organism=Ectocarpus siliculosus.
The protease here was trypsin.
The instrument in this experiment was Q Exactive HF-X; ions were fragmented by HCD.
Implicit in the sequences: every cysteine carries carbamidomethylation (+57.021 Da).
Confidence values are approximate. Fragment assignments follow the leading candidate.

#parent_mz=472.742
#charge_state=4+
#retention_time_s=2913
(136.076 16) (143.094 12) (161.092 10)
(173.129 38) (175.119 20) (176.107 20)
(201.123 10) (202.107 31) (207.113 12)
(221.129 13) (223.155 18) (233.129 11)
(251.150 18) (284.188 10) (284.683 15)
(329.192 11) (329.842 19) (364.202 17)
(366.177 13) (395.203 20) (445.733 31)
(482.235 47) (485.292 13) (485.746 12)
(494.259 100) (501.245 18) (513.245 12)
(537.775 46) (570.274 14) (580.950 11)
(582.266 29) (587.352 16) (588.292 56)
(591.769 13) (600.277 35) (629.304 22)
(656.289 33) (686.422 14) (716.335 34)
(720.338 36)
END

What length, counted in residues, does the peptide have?
The peptide has 17 residues.

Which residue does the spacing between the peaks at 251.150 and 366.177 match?
The observed gap, 115.027, agrees with the residue mass of aspartate (D), 115.027.

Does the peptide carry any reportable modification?
None to report.

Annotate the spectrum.
175.12 is y_1 | 329.19 is y_3 | 485.29 is y_4 | 364.20 is y_7²⁺ | 445.73 is y_8²⁺ | 494.26 is y_9²⁺ | 329.84 is y_9³⁺ | 537.78 is y_10²⁺ | 251.15 is b_2 | 366.18 is b_3 | 513.25 is b_4 | 600.28 is b_5 | 485.75 is y_9-NH3²⁺ | 582.27 is b_5-H2O | 223.16 is a_2 | 173.13 is SI-CO internal | 201.12 is SI internal | 136.08 is immonium Y

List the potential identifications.
HIDFSITSPYGQGRPGR
ID confidence: confident
Other possibilities: none

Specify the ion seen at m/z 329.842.
The peak at m/z 329.842 comes from y_9³⁺, that is, the last 9 residues (PYGQGRPGR), charge 3+.

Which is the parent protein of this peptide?
Uncharacterized protein (Esi_0000_0368, D8LBC1), residues 157 to 173.

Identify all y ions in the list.
y1, y3, y4, y7, y8, y9 and y10.